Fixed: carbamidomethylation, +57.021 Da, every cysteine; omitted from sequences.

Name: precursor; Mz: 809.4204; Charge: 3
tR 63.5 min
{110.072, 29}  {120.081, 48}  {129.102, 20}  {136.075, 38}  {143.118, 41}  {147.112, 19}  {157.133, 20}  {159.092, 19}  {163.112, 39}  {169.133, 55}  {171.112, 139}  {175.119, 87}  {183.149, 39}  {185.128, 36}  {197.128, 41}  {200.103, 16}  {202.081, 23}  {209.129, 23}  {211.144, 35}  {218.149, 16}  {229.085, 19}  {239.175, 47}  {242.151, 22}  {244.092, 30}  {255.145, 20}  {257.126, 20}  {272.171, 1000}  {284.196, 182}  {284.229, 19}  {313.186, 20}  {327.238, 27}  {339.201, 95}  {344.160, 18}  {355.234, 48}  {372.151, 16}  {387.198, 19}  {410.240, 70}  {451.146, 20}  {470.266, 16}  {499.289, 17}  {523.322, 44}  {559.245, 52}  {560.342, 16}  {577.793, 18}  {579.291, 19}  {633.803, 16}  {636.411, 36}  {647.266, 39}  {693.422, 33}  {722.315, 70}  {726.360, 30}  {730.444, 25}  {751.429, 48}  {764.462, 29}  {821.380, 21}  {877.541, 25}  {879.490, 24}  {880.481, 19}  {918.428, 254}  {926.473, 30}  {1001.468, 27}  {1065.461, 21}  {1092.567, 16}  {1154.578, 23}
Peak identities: 175.119 [y(1)] | 272.171 [y(2)] | 387.198 [y(3)] | 559.245 [y(5)] | 722.315 [y(6)] | 821.380 [y(7)] | 918.428 [y(8)] | 1065.461 [y(9)] | 171.112 [b(2)] | 284.196 [b(3)] | 355.234 [b(4)] | 693.422 [b(7)] | 764.462 [b(8)] | 877.541 [b(9)] | 255.145 [y(2)-NH3] | 1001.468 [y(9)-CH4SO] | 143.118 [a(2)] | 327.238 [a(4)] | 157.133 [AL-CO internal] | 169.133 [PV-CO internal] | 183.149 [PL-CO internal] | 185.128 [AL internal] | 197.128 [PV internal] | 200.103 [QA internal] | 211.144 [PL internal] | 242.151 [LQ internal] | 244.092 [DGA internal] | 257.126 [GAQ internal] | 313.186 [LQA internal] | 339.201 [PLQ internal] | 344.160 [M(+15.99)PV internal] | 372.151 [DGAQ internal] | 410.240 [APLQ internal] | 451.146 [YGDD internal] | 523.322 [PLQAL internal] | 636.411 [PLQALL internal] | 647.266 [PVYGDD internal] | 136.075 [imm Y]
What it could be:
  VALAPLQALLDGAQM(+15.99)PVYGDDPR: secure
PTMs: oxidation on M15 | Matched intensity: 81% | Observed mass: 2425.239 Da | Order not shown by the fragments: V1-A2, P5-Q7, L10-Q14, G19-D20

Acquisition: The peptides result from digestion with trypsin. Precursors were fragmented using HCD; instrument: Q Exactive.